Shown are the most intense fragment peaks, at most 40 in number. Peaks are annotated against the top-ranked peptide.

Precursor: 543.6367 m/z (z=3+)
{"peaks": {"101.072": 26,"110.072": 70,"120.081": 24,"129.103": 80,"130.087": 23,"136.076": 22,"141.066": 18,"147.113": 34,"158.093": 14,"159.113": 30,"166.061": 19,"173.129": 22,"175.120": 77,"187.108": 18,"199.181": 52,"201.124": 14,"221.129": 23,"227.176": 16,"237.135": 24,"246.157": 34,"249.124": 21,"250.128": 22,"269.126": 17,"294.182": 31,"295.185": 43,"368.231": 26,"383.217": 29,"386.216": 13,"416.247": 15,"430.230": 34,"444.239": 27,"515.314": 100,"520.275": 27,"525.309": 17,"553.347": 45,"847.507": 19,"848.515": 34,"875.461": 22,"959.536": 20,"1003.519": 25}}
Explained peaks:
101.072  imm(Q)
110.072  imm(H)
158.093  y1-NH3
175.120  y1
199.181  a2
227.176  b2
246.157  y2
383.217  y3
520.275  y4
875.461  y7
1003.519  y8
Suggested sequence: LLGTQLQQNIHHAR
Confidence: near certain, 99%
Other candidates: n/a
Chemical formula: C70H117N25O20 | Calculated mass: 1627.8907 Da | Explained intensity: 32% | Backbone bonds with an ion: 7 of 13 | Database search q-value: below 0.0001 | From protein: Mitochondrial AAA ATPase (NCU05459, Q1K8Q9) | Species: Neurospora crassa | Precursor neutral mass: 1627.888 Da

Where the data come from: Sample source (organism): Neurospora crassa. Recorded for this sample: strain: FGSC 2489; genotype: wild type; medium: Vogel's salts, pre-grown on 2% sucrose; treatment: D-xylose; dose: 2 mM; time: 2 minute. Proteolysis was carried out with trypsin. Spectra were acquired on Q Exactive.